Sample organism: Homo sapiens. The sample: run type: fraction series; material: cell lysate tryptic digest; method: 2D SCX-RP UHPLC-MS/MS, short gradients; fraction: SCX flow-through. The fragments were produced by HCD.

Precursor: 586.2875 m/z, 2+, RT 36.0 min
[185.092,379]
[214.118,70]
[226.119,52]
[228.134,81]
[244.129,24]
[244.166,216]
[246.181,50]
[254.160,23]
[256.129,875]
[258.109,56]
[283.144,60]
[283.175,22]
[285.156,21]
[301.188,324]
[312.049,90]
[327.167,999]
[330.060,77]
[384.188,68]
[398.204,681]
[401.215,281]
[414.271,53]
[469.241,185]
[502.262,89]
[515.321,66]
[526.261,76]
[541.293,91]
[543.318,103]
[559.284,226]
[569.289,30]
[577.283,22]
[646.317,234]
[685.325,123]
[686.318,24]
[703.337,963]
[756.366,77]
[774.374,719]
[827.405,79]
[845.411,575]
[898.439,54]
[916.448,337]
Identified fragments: 401.215 (y3 +PRE); 502.262 (y4 +T); 559.284 (y5 +G); 646.317 (y6 +S); 703.337 (y7 +G); 774.374 (y8 +A); 845.411 (y9 +A); 916.448 (y10 +A); 185.092 (b2 +[Acetyl]-AA); 256.129 (b3 +A); 327.167 (b4 +A); 398.204 (b5 +A); 469.241 (b6 +A); 526.261 (b7 +G); 384.188 (y3-NH3); 685.325 (y7-H2O); 756.366 (y8-H2O); 827.405 (y9-H2O); 898.439 (y10-H2O); 228.134 (a3); 577.283 (prec-H2O++); 214.118 (int(AAA)); 254.160 (int(PR)); 285.156 (int(AAAA))
Interpretation: [Acetyl]-AAAAAAGSGTPRE
Estimated confidence: high, 99%
Modifications: acetylation on the N-terminus; Molecular formula: C47H78N16O19; Calculated mass: 1170.5629 Da; Error: -2.1 ppm